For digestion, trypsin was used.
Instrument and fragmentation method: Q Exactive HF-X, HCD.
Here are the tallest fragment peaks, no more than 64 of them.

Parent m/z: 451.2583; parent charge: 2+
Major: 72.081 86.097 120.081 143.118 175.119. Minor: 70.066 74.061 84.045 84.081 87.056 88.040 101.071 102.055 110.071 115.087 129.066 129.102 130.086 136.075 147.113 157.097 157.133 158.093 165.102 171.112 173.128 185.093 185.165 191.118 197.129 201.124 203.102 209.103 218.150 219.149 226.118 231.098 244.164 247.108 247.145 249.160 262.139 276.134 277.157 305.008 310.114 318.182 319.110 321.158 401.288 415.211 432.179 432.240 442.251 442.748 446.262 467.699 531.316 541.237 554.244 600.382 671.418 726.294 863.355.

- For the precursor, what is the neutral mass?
  Computed: 900.502 Da. Method: (m/z − 1.00728) × 2.

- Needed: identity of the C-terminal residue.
  The residue is arginine (R).

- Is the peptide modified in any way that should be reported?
  No, none to report.

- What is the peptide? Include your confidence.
  #1 TEAAQLIR (0.98)

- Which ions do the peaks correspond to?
  86.097 is imm(L/I), 175.119 is y1, 203.102 is a2, 671.418 is y6, 84.045 is imm(E-H2O), 102.055 is imm(E), 231.098 is b2, 74.061 is a1, 442.748 is prec-NH3++, 101.071 is imm(Q), 158.093 is y1-NH3, 442.251 is prec-H2O++, 401.288 is y3, 600.382 is y5

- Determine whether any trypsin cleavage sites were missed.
  The peptide contains none.

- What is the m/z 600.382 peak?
  It is y5 at m/z 600.382: the last 5 residues (AQLIR), charge 1+.